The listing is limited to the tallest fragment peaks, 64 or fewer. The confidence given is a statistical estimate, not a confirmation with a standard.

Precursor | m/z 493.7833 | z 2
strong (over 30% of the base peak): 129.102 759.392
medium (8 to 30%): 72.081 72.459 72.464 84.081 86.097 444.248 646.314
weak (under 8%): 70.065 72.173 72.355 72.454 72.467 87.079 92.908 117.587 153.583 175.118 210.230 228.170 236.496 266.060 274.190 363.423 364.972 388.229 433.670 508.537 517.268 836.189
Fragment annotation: 72.081 = imm. V, 84.081 = imm. K-NH3, 86.097 = imm. L/I, 175.118 = y1+, 228.170 = b2+, 274.190 = y2+, 388.229 = y3+, 444.248 = y7++, 517.268 = y4+, 646.314 = y5+, 759.392 = y6+
Match: VKIEENVR
Estimated confidence: confident
Alternatives: nothing close
Modifications: none; Chemical formula: C42H75N13O14; Calculated monoisotopic mass: 985.5556 Da; Precursor mass error: -3.6 ppm; Explained intensity: 42%; Backbone bonds with an ion: 7 of 7; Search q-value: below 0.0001; Protein: Ribose-phosphate pyrophosphokinase (prsA, A0A0K2G8Y7); Organism: Nitrospira moscoviensis

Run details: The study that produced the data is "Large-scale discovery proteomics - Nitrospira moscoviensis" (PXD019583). Taxonomy: Nitrospira moscoviensis. Experimental condition: run type: fraction series; strain: M-1; genome: NZ_CP011801.1; material: cells; medium: NOB mineral salts medium with nitrite; setting: membrane bioreactor, steady state; extract: soluble protein fraction, high pH reversed-phase fractionated; fraction: high pH fraction 8. enzyme=trypsin. These spectra were measured on Q Exactive.